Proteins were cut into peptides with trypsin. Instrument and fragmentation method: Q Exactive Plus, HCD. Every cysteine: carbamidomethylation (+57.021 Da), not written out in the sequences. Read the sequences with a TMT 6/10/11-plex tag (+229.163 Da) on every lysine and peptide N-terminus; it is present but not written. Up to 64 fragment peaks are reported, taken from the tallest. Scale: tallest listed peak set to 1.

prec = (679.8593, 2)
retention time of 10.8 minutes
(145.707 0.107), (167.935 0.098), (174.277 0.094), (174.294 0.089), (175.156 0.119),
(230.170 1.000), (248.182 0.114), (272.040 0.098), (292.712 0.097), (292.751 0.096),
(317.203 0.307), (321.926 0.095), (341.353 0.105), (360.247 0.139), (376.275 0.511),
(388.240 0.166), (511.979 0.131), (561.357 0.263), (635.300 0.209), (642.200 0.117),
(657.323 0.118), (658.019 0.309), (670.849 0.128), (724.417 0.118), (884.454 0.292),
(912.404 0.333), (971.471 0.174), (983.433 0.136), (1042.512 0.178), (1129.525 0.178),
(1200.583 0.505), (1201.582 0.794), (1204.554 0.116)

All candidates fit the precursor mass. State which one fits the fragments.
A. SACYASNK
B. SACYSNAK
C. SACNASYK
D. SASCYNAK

Option D. b and y ions matched in the spectrum: 6 for A, 8 for B, 6 for C and 11 for D.

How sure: 99%
Peak labels:
ion	m/z
intact tag	230.170
y1	376.275
b6	912.404
b1	317.203
y5	884.454
y3	561.357
b4	635.300
y7	1042.512
y6	971.471
b2	388.240
a2	360.247
b7	983.433
p-H2O++	670.849
y4	724.417